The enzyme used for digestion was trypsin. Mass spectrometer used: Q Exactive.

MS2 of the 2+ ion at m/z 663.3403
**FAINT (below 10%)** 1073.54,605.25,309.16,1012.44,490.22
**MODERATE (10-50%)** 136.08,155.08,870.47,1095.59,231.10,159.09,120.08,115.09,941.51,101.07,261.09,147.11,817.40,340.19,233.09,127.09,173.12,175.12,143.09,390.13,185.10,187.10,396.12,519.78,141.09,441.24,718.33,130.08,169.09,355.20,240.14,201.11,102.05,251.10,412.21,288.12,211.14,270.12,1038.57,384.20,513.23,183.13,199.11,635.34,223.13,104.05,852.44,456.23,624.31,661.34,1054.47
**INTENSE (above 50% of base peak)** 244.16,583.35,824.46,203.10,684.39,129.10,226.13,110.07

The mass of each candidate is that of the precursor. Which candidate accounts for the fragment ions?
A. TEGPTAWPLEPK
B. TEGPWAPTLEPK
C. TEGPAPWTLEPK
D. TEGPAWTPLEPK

D: TEGPAWTPLEPK.

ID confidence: 0.99
Peak annotations: [(244.16, "y2"), (583.35, "y5"), (203.10, "a2"), (684.39, "y6"), (870.47, "y7"), (1095.59, "y10"), (231.10, "b2"), (941.51, "y8"), (147.11, "y1"), (340.19, "int. PLE"), (519.78, "y9 2+"), (441.24, "int. TPLE"), (355.20, "y3-H2O"), (288.12, "b3"), (1038.57, "y9")]